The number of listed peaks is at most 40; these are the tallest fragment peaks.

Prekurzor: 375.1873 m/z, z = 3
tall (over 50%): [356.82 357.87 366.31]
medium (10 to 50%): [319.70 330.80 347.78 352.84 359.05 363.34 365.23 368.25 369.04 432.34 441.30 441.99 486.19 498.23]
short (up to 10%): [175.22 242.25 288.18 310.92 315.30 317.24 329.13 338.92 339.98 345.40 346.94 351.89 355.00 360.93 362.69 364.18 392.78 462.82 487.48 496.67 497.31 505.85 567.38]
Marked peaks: 175.22 [y1 +R] | 498.23 [y8^2] | 366.31 [b6^2]
ID: EEVLM[Oxidation]LM[Oxidation]AR
Confidence: low

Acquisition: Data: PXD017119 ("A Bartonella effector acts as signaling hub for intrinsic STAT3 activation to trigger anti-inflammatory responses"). The origin of the sample is Mus musculus. These spectra were measured on LTQ Orbitrap Elite. Fragment tolerance: 0.5 m/z.